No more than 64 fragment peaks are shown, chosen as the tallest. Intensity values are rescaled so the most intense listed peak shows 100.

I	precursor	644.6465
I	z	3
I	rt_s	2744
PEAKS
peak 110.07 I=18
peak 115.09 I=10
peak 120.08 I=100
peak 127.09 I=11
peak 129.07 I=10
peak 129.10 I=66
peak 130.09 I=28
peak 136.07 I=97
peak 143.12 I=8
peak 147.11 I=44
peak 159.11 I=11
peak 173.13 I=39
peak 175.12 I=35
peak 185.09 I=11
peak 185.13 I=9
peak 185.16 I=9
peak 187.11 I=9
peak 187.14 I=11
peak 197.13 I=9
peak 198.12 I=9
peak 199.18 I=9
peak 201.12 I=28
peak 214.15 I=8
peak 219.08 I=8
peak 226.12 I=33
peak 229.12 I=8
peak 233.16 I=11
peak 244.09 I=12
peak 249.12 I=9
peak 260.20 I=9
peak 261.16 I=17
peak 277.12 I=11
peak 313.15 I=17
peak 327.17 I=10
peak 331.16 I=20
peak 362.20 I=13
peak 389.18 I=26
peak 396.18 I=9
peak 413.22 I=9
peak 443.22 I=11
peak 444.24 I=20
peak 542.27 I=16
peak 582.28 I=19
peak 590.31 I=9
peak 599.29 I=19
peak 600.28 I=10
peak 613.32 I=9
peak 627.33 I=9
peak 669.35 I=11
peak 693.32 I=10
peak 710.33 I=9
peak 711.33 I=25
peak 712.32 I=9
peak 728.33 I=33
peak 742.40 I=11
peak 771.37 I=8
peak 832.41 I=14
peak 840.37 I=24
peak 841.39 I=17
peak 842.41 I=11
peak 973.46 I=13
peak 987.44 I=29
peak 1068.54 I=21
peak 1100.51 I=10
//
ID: TTQIPQYLFEEGYTNK
Estimated confidence: very high, 99%
PTMs: none
Monoisotopic mass: 1930.9313 Da
Precursor mass error: -7.0 ppm
Share of listed intensity explained: 56%
Bonds covered: 11 of 15
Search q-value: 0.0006
Protein match: Pre-mRNA-splicing factor ATP-dependent RNA helicase DHX16 (DHX16, O60231)
Position in protein: 429-444
Protein's organism: Homo sapiens
Residues the ladder does not order: T1-Q3, P5-Q6, G12-Y13
Identified fragments: 120.08 = immonium F | 129.10 = y1-H2O | 130.09 = y1-NH3 | 136.07 = immonium Y | 147.11 = y1 | 185.09 = b2-H2O | 198.12 = int. PQ-CO | 226.12 = int. PQ | 249.12 = int. FE-CO | 261.16 = y2 | 277.12 = int. FE | 313.15 = b3-H2O | 331.16 = b3 | 362.20 = y3 | 389.18 = int. PQY | 444.24 = b4 | 582.28 = y5 | 669.35 = b6 | 693.32 = y6-H2O | 711.33 = y6 | 832.41 = b7 | 840.37 = y7 | 987.44 = y8 | 1100.51 = y9

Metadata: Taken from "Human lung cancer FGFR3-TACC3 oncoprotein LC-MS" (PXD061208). The biological material was derived from Homo sapiens. Sample conditions: strain: A549; material: cell lysate immunoprecipitate; genotype: FGFR3 overexpression; extract: anti-FLAG immunoprecipitation. The protease here was trypsin. The spectra come from Orbitrap Exploris 480, and fragmentation was by HCD.